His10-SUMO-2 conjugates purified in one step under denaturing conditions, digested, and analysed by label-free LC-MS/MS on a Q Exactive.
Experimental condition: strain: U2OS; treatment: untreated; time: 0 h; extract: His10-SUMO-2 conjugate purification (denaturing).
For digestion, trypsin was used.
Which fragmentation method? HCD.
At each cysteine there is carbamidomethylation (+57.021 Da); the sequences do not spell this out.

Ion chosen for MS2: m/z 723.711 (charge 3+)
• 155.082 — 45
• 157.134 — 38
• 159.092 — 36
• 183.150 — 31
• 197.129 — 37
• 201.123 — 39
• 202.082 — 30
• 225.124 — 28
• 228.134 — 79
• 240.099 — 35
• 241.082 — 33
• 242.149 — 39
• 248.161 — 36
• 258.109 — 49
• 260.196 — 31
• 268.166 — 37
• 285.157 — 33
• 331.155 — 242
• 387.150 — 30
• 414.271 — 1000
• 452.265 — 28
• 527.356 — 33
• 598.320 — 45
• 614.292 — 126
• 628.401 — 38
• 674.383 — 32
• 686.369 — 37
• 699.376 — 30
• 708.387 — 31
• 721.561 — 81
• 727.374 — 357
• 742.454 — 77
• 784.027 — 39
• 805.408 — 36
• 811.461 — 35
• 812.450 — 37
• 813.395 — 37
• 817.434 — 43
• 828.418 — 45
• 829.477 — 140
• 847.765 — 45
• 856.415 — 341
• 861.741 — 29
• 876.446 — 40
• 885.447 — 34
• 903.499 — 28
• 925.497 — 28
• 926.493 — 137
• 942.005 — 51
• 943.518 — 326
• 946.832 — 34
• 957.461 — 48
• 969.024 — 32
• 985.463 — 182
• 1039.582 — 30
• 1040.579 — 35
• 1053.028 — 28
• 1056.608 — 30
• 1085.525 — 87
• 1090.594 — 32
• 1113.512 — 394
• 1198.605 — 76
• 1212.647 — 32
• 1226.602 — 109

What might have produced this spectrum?
[Carbamyl]-MRPWLEEQINSNTIPGLK [secure, 99%]

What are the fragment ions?
155.082 PG internal, 159.092 Imm-W, 202.082 NS internal, 228.134 IN internal, 240.099 EQ-18 internal, 242.149 QI internal, 258.109 EQ internal, 260.196 y2, 268.166 IPG internal, 331.155 b2, 387.150 EEQ internal, 414.271 y4, 527.356 y5, 614.292 b4, 628.401 y6, 699.376 a5, 727.374 b5, 742.454 y7, 811.461 y8-18, 812.450 y8-17, 828.418 a6, 829.477 y8, 856.415 b6, 925.497 y9-18, 926.493 y9-17, 943.518 y9, 957.461 a7, 985.463 b7, 1039.582 y10-17, 1040.579 y10-17 M+1, 1056.608 y10, 1085.525 a8, 1113.512 b8, 1198.605 a9, 1226.602 b9

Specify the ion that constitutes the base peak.
The identity of the m/z 414.271 peak is y4: the last 4 residues (PGLK), charge 1+.

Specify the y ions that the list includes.
y2, y4, y5, y6, y7, y8, y9 and y10.

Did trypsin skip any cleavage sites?
It has none.

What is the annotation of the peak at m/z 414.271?
m/z 414.271 is due to y4, that is, the last 4 residues (PGLK), charge 1+.